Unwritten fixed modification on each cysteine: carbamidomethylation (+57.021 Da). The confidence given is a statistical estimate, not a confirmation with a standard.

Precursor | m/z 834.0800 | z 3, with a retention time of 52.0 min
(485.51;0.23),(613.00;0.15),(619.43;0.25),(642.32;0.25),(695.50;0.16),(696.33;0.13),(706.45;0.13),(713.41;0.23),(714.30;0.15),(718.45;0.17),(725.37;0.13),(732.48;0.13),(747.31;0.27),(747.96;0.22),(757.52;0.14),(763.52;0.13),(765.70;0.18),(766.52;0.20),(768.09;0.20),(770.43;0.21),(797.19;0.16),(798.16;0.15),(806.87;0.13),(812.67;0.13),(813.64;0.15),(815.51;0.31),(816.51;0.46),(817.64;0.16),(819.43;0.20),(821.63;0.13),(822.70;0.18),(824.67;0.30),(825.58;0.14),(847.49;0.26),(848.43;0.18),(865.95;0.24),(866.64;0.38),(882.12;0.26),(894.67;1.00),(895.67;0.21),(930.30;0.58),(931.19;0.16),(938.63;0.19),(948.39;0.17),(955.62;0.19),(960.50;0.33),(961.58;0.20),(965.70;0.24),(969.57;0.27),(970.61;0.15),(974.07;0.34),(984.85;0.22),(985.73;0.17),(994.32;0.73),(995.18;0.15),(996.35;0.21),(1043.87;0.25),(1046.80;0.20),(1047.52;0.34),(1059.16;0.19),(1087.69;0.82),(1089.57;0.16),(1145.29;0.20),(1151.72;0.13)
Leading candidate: GNDGAVGAAGPPGPTGPTGPPGFPGAAGAK
Est. probability: 90%
Mods: none
Precursor error: +1.6 ppm
Backbone bonds with an ion: 7 of 29
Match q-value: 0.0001
Taxon: Rattus norvegicus
Neutral mass: 2499.218 Da
Peak annotations:
mz,ion
642.32,b8
713.41,b9
718.45,y8
757.52,y9-18 or b19-18^2
766.52,b19^2
770.43,b10
865.95,y20^2
894.67,y21^2
930.30,y22^2
965.70,y23^2 or b23^2
969.57,y11
970.61,y11+i
994.32,y24^2
1043.87,y25^2

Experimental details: The sample derives from Rattus norvegicus. Recorded for this sample: material: neonatal rat cardiomyocytes, membrane protein fraction. Protease used: trypsin. Acquisition was done on Orbitrap Fusion Lumos. Fragment tolerance: 0.5 m/z.